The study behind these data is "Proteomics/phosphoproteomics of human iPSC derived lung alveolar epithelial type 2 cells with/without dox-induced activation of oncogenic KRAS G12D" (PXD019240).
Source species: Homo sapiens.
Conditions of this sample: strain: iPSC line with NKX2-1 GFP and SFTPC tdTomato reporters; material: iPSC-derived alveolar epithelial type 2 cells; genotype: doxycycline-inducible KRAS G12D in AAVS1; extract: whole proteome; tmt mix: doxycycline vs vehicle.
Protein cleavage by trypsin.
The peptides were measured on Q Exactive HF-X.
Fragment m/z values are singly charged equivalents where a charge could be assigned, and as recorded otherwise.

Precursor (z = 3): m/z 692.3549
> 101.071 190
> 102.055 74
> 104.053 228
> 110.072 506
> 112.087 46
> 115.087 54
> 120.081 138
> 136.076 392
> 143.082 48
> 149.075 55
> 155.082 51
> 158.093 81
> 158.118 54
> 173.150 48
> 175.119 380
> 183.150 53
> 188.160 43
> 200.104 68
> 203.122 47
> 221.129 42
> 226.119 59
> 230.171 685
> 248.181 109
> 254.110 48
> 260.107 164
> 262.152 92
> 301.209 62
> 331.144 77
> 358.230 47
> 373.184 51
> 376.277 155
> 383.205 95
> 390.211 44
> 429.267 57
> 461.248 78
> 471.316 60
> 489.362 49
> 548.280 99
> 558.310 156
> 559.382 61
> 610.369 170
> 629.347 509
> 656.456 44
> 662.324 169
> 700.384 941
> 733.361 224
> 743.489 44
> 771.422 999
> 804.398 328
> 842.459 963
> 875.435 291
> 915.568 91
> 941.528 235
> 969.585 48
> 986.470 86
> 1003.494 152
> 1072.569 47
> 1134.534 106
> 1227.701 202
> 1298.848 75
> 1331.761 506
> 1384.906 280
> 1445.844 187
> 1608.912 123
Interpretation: [TMT6plex]-AQEAAAAVMQAAANSAQSR - 99%
Modified residues: a TMT 6/10/11-plex tag on the N-terminus; Calculated monoisotopic mass: 2074.0428 Da; Error: +0.0 ppm; Measured neutral mass: 2074.043 Da; Order not shown by the fragments: none
Annotated peaks: 771.422: b6; 842.459: b7; 700.384: b5; 230.171: whole tag; 629.347: b4; 175.119: y1; 804.398: y8; 875.435: y9; 941.528: b8; 104.053: imm M; 733.361: y7; 101.071: imm Q; 662.324: y6; 260.107: internal MQ; 558.310: b3; 1003.494: y10; 1134.534: y11; 548.280: y5; 262.152: y2; 986.470: y10-NH3; 158.093: y1-NH3; 461.248: y4; 331.144: internal MQA; 102.055: imm E; 200.104: internal QA; 301.209: b1; 429.267: b2; 115.087: internal AA-CO; 373.184: y3-NH3; 143.082: internal AA; 1072.569: b9; 112.087: imm R-NH3; 390.211: y3